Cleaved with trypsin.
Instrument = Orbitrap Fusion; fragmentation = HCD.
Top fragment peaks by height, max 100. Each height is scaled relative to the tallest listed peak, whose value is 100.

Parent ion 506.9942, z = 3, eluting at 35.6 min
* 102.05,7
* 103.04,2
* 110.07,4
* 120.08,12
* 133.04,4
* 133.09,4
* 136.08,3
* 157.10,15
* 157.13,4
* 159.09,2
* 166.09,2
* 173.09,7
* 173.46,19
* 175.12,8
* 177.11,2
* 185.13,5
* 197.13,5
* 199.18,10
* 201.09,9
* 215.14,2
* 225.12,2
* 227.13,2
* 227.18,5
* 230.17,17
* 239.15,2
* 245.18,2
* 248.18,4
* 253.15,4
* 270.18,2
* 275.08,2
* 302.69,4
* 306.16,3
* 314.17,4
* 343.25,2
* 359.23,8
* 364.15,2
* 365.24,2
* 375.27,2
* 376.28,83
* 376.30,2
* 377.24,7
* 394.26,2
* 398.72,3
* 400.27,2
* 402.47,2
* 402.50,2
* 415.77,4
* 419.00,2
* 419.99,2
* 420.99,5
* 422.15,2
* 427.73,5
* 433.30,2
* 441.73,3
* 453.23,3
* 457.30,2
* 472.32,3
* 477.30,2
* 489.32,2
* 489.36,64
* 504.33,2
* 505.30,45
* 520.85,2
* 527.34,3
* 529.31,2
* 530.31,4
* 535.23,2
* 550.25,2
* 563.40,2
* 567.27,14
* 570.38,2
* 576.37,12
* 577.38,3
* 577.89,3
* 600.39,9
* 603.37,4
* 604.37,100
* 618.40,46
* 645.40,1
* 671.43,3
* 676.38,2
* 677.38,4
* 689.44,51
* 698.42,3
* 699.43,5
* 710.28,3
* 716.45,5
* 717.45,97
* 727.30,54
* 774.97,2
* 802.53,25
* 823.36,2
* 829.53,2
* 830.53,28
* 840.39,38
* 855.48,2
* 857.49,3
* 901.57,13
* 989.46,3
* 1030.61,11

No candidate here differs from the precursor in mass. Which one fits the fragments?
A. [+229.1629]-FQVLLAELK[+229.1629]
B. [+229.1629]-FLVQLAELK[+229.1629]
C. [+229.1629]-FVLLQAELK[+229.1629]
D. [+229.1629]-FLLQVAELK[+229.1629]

A, that is, [+229.1629]-FQVLLAELK[+229.1629]. Counting the matched b and y ions gives 13 for A, 11 for B, 9 for C and 9 for D.

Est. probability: 99%
Identified fragments: {"y1 +K[+229.1629]": 376.28, "y2 +L": 489.36, "y2++": 245.18, "y3 +E": 618.40, "y4 +A": 689.44, "y5 +L": 802.53, "b1 +[+229.1629]-F": 377.24, "b2 +Q": 505.30, "b3 +V": 604.37, "b4 +L": 717.45, "b5 +L": 830.53, "b6 +A": 901.57, "b7 +E": 1030.61, "y3-H2O": 600.39, "y4-H2O": 671.43, "a2": 477.30, "a3": 576.37, "internal LA-CO": 157.13, "internal AE-CO": 173.09, "internal LA": 185.13, "internal LL-CO": 199.18, "internal AE": 201.09, "internal LL": 227.18, "internal LAE": 314.17, "immonium E": 102.05, "immonium F": 120.08, "intact tag": 230.17}